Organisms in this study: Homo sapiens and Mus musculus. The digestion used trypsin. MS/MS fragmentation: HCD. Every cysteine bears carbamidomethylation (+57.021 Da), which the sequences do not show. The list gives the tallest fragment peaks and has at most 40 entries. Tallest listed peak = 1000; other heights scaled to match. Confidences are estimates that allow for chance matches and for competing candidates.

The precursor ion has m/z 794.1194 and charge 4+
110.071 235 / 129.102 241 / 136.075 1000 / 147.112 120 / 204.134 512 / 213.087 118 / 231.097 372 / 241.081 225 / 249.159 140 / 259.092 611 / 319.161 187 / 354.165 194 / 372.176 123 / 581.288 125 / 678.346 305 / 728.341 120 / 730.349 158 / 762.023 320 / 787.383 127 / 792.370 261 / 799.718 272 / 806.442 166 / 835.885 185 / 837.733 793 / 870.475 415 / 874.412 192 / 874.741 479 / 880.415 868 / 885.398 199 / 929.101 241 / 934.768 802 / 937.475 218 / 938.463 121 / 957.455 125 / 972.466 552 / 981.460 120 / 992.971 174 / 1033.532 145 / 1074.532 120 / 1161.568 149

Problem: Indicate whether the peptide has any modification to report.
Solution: No modifications to list.

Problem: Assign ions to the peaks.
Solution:
m/z 147.112: y1 +K
m/z 204.134: y2 +G
m/z 319.161: y3 +D
m/z 581.288: y5 +YV
m/z 678.346: y6 +P
m/z 806.442: y7 +K
m/z 937.475: y8 +M
m/z 1074.532: y9 +H
m/z 1161.568: y10 +S
m/z 792.370: y13(2+) +YCV
m/z 885.398: y15(2+) +AD
m/z 728.341: y18(3+) +REQ
m/z 762.023: y19(3+) +T
m/z 799.718: y20(3+) +L
m/z 837.733: y21(3+) +N
m/z 880.415: y22(3+) +Q
m/z 934.768: y23(3+) +Y
m/z 972.466: y24(3+) +L
m/z 259.092: b2 +EE
m/z 372.176: b3 +L
m/z 129.102: y1-H2O
m/z 241.081: b2-H2O
m/z 354.165: b3-H2O
m/z 231.097: a2
m/z 110.071: imm. H
m/z 136.075: imm. Y

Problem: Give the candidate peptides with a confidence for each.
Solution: EELYQNLTREQADYCVSHMKPYVDGK
Confidence: 0.99

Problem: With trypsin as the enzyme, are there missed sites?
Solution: Yes: after R9 (1 in all).

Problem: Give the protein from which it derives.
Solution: Spectrin alpha chain, non-erythrocytic 1 (SPTAN1, Q13813, Homo sapiens), residues 2427 to 2452; the same sequence is also encoded elsewhere (other genes: 1).

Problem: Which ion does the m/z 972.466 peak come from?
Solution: m/z 972.466: y24(3+), the last 24 residues (LYQNLTREQADYCVSHMKPYVDGK), charge 3+.